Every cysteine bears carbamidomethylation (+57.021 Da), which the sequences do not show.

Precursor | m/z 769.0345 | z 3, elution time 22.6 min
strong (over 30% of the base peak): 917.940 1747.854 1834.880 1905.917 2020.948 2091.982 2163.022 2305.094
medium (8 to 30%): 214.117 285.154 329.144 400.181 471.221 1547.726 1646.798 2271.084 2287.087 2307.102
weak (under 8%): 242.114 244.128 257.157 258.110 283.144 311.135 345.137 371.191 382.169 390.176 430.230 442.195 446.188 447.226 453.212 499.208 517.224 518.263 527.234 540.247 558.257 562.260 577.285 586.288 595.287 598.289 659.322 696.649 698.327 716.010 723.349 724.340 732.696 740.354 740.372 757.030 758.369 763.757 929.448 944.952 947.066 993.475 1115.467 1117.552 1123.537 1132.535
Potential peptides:
  AAAADASTVTDAASAKDQAAADANK: confident
Modified residues: none; Molecular formula: C92H153N29O40; Mass error: -0.6 ppm; Intensity explained: 82%; Source protein: Lipoprotein (CCNA_03938, A0A0H3IXN5); Position in protein: 39-63; Species: Caulobacter vibrioides; Observed mass: 2304.082 Da; Residues whose order the peaks leave open: T10-A13, S14-A20, D22-K25
Fragment matches: 214.117 b3, 244.128 y2-NH3, 258.110 int(AAD), 285.154 b4, 329.144 int(AAAD), 382.169 b5-H2O, 400.181 b5, 447.226 y4, 453.212 b6-H2O, 471.221 b6, 518.263 y5, 540.247 b7-H2O, 558.257 b7, 586.288 y12-H2O++, 595.287 y12++, 740.354 b9-H2O, 758.369 b9, 917.940 y19++, 944.952 y20-NH3++, 1117.552 y24++, 1547.726 y16, 1646.798 y17, 1747.854 y18, 1834.880 y19, 1905.917 y20, 2020.948 y21, 2091.982 y22, 2163.022 y23, 2305.094 prec

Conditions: The sample was taken from Caulobacter vibrioides NA1000. Protease: trypsin. Mass spectrometer: timsTOF Pro.